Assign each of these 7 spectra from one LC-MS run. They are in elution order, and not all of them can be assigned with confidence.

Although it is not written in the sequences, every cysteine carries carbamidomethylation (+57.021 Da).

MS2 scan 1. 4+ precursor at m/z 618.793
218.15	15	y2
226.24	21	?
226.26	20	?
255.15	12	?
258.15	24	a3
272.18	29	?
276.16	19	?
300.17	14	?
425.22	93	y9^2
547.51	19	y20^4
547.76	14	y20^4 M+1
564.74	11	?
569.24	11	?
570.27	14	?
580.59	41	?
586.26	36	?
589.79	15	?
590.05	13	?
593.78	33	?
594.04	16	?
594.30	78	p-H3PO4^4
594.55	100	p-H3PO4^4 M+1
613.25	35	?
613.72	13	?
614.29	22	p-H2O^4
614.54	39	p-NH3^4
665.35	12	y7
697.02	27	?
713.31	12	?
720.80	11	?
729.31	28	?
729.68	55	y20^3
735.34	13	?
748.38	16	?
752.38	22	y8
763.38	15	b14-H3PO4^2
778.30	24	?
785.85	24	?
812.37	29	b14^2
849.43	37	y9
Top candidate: [Acetyl]-SGVPKRS[Phospho]HEEGVTHPSSSSSVAK
Confidence: 0.40
Also possible: [Acetyl]-S[Phospho]GVPKRSHEEGVTHPSSSSSVAK (confidence 0.15); something unlisted (confidence 0.45)

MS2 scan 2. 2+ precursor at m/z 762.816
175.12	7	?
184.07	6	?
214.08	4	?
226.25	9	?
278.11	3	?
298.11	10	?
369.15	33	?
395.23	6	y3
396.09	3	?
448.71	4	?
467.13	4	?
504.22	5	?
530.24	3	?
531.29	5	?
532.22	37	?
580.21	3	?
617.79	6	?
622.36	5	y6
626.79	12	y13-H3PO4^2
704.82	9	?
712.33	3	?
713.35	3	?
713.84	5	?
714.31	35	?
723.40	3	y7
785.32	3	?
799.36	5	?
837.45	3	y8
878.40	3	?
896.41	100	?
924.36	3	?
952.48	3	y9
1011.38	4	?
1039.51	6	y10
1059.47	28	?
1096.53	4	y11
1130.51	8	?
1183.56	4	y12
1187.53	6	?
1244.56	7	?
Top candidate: SSS[Phospho]SGSDNTGGITFK
Confidence: 0.55
Also possible: S[Phospho]SSSGSDNTGGITFK (confidence 0.20); SS[Phospho]SSGSDNTGGITFK (confidence 0.05); SSSS[Phospho]GSDNTGGITFK (confidence 0.05)

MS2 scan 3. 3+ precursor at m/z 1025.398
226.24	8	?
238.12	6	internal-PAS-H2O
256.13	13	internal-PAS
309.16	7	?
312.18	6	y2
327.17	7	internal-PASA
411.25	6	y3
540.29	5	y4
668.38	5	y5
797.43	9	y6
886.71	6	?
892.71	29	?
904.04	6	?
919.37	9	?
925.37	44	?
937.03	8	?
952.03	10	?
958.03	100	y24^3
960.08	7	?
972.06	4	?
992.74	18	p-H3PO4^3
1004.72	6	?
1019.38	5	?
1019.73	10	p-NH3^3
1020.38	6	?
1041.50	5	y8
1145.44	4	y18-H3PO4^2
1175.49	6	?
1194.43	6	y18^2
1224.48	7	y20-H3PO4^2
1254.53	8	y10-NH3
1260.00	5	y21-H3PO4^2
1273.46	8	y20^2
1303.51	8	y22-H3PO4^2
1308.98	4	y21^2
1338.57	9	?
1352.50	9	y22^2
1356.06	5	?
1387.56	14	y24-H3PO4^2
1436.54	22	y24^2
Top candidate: TTPASASASYFHTM[Oxidation]S[Phospho]S[Phospho]DDEDEKEVHR
Confidence: 0.25
Also possible: TTPASASAS[Phospho]YFHTM[Oxidation]SS[Phospho]DDEDEKEVHR (confidence 0.15); TTPASASASYFHT[Phospho]M[Oxidation]SS[Phospho]DDEDEKEVHR (confidence 0.10); TTPASASAS[Phospho]YFHTM[Oxidation]S[Phospho]SDDEDEKEVHR (confidence 0.10); something unlisted (confidence 0.40)

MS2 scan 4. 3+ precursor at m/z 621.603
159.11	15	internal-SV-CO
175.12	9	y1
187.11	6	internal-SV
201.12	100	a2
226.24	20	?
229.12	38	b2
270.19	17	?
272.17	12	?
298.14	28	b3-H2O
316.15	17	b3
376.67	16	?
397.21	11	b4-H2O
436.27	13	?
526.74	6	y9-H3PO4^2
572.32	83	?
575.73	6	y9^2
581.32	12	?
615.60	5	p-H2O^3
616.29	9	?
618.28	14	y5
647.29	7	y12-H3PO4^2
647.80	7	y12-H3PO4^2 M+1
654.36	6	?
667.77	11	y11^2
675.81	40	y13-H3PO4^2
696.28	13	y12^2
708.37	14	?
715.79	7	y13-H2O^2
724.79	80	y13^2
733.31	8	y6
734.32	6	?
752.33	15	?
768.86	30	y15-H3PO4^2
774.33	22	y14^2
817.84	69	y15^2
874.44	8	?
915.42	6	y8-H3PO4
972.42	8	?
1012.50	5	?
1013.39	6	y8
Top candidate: DLSVGGPSHS[Phospho]LDAENER
Confidence: 0.99
Mods: phosphorylation on S10
Elemental formula: C72H116N23O33P
Share of listed intensity explained: 70%

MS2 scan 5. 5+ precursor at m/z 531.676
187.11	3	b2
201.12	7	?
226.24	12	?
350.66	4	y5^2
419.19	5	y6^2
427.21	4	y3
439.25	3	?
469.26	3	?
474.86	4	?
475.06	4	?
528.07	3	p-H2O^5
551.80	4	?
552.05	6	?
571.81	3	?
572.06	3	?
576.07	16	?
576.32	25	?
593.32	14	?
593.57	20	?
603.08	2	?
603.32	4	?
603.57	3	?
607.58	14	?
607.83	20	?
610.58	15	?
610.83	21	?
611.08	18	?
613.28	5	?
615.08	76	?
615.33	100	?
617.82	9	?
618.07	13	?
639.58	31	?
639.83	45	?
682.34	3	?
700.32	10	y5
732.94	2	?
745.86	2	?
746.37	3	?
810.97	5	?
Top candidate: VSS[Phospho]PPRPQRPPIQALLHSWHDR
Confidence: 0.55
Also possible: something unlisted (confidence 0.45)

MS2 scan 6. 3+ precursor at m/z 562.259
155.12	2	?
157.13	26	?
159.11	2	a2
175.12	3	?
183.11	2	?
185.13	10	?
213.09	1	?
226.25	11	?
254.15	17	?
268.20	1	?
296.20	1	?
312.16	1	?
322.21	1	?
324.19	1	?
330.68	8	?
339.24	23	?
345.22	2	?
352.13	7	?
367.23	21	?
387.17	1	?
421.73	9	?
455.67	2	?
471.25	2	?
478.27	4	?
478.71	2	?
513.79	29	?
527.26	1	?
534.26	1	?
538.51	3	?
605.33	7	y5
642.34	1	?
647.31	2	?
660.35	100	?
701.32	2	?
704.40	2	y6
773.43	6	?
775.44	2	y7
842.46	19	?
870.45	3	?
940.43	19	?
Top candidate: SVSPS[Phospho]PQM[Oxidation]AVPDVFK
Confidence: 0.30
Also possible: SVS[Phospho]PSPQM[Oxidation]AVPDVFK (confidence 0.15); S[Phospho]VSPSPQM[Oxidation]AVPDVFK (confidence 0.10); something unlisted (confidence 0.45)

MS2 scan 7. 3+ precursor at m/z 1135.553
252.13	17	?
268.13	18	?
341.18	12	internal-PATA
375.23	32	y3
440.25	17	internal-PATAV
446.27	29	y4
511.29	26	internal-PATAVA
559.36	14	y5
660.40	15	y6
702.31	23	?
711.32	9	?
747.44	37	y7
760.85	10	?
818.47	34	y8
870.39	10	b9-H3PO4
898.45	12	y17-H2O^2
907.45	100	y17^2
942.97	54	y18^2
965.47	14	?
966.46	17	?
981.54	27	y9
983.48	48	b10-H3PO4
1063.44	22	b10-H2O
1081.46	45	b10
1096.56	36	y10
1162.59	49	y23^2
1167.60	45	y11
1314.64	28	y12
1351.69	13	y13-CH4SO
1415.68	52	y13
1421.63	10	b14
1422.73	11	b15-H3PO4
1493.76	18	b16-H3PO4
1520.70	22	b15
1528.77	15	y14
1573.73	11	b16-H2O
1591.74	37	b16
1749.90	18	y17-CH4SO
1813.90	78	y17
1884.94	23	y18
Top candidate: SVS[Phospho]PTSNSQLPATAVAPSTLTM[Oxidation]ADYASTLASLR
Confidence: 0.40
Also possible: S[Phospho]VSPTSNSQLPATAVAPSTLTM[Oxidation]ADYASTLASLR (confidence 0.25); SVSPTSNS[Phospho]QLPATAVAPSTLTM[Oxidation]ADYASTLASLR (confidence 0.15); SVSPTS[Phospho]NSQLPATAVAPSTLTM[Oxidation]ADYASTLASLR (confidence 0.10)

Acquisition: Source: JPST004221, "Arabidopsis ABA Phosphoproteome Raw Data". Sample organism: Arabidopsis thaliana. Recorded for this sample: strain: Col-0; genotype: wild type; material: shoot; treatment: abscisic acid (ABA); dose: 50 µM; time: 90 min; extract: phosphopeptide enrichment (HAMMOC). The proteins had been digested by trypsin. Note that the data were acquired on Q Exactive with HCD fragmentation.